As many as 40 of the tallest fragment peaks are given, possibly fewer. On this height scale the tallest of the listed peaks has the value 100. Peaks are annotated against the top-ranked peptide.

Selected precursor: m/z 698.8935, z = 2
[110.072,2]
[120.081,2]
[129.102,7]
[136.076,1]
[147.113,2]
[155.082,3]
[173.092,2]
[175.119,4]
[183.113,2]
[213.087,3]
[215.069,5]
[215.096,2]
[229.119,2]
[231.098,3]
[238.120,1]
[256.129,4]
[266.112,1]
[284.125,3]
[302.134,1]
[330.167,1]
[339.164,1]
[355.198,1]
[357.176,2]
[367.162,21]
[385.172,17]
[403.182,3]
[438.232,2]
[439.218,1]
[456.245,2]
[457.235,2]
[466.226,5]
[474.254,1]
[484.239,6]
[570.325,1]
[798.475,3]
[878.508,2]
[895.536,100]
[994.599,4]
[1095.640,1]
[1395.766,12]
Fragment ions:
* 175.12 = y1
* 798.48 = y8
* 895.54 = y9
* 994.60 = y10
* 231.10 = b2
* 302.13 = b3
* 403.18 = b4
* 878.51 = y9-NH3
* 213.09 = b2-H2O
* 284.13 = b3-H2O
* 385.17 = b4-H2O
* 484.24 = b5-H2O
* 155.08 = int. PG
* 173.09 = int. TA
* 238.12 = int. GPT-H2O
* 256.13 = int. GPT
* 355.20 = int. TVPG
Match: ETATVPGPTIIAAR (0.90)
Calculated mass: 1395.7722 Da
Share of listed intensity explained: 67%
Bond coverage: 6 of 13
Residues whose order the peaks leave open: E1-T2, G7-A13

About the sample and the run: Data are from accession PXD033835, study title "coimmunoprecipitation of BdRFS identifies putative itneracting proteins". Sample organism: Brachypodium distachyon. Sample conditions: material: leaf; health: healthy; extract: co-immunoprecipitation eluate, in-gel trypsin digest. The proteins underwent trypsin digestion. The experiment used Q Exactive HF as its mass spectrometer. The software merged each recognised isotope cluster into one peak at charge 1.